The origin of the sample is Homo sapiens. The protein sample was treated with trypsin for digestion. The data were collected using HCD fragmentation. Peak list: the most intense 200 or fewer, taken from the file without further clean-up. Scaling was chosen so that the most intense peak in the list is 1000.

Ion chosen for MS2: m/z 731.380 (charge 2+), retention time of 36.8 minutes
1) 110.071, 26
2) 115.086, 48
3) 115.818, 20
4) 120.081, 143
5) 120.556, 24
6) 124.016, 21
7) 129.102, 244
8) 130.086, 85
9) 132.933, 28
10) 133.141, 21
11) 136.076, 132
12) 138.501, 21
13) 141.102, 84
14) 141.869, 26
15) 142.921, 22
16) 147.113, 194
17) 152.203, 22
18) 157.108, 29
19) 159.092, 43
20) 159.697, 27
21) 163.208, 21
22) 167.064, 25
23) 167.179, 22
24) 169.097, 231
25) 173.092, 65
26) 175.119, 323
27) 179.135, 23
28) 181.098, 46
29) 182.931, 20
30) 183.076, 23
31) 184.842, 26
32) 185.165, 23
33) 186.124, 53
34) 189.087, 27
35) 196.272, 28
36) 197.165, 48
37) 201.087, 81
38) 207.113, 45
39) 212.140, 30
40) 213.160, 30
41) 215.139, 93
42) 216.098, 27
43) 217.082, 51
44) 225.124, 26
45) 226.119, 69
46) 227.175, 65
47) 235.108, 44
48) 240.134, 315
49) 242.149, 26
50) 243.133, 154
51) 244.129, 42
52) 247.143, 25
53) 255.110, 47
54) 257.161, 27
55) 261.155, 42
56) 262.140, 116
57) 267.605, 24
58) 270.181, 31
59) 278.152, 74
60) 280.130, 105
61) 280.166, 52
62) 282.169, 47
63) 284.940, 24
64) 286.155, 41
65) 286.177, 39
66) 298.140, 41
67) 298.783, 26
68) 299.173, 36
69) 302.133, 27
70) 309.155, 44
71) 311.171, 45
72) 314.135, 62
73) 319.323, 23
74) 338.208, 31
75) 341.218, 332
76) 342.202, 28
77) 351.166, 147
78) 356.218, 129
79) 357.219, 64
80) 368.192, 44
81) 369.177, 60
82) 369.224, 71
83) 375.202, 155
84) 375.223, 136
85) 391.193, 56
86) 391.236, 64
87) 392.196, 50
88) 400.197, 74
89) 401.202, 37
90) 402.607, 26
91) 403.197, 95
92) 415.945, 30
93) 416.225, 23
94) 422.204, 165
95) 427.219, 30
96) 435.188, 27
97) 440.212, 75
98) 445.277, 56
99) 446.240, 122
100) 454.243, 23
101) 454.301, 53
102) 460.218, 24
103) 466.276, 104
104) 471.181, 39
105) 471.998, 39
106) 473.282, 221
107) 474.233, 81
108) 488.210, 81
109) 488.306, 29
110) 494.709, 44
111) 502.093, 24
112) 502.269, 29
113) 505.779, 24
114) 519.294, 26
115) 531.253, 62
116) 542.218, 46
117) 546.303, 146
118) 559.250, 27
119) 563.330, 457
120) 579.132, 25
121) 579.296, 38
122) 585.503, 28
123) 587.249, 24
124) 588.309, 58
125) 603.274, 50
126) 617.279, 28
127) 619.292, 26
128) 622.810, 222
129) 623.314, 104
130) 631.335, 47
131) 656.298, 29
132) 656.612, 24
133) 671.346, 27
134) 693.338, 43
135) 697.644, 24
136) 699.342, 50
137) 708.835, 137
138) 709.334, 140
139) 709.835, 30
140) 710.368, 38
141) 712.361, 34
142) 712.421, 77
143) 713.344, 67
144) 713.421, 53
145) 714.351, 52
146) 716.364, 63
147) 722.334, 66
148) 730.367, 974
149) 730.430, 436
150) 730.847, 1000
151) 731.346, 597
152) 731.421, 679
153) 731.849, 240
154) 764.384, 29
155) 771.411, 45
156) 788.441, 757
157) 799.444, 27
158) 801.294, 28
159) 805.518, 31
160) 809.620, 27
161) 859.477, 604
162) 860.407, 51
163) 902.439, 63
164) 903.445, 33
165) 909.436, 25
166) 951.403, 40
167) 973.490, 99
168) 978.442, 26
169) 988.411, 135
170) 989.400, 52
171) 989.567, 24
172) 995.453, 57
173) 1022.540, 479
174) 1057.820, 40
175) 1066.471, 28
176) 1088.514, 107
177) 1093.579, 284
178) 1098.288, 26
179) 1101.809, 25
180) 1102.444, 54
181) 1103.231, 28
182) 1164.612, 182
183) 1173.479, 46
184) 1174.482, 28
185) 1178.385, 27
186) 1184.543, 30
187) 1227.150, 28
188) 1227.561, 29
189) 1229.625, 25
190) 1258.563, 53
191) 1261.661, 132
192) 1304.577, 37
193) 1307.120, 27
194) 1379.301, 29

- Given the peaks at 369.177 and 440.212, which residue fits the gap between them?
  The difference is 71.035, which corresponds to alanine (A), residue mass 71.037.

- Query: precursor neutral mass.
  1460.745 Da, the result of (m/z minus 1.00728) times 2.

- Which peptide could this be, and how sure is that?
  EAPAAYAGPAPPPPR
Match confidence: firm, 99%

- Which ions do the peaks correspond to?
  788.441 y(8) | 859.477 y(9) | 1022.540 y(10) | 563.330 y(5) | 175.119 y(1) | 240.134 internal APA | 1093.579 y(11) | 169.097 internal AP | 1164.612 y(12) | 422.204 b(5)-H2O | 351.166 b(4)-H2O | 546.303 y(5)-NH3 | 136.076 imm. Y | 1261.661 y(13) | 280.130 b(3)-H2O | 466.276 y(4) | 403.197 internal PAAY | 141.102 internal AP-CO | 201.087 b(2) | 474.233 internal PAAYA | 440.212 b(5) | 369.224 y(3) | 226.119 internal AGP | 173.092 a(2) | 531.253 internal PAAYAG | 369.177 b(4) | 603.274 b(6) | 631.335 y(13)++ | 207.113 internal AY-CO | 771.411 y(8)-NH3 | 311.171 internal APAA | 235.108 internal AY | 298.140 b(3) | 157.108 y(1)-H2O | 656.298 b(7)-H2O | 183.076 b(2)-H2O
Probably co-isolated: TDRDAWQDNALR, charge 2, m/z 730.85; its peaks: 217.082 b(2) | 473.282 y(4) | 488.210 b(4) | 559.250 b(5) | 588.309 y(5) | 716.364 y(6) | 973.490 y(8) | 988.411 b(8) | 1088.514 y(9)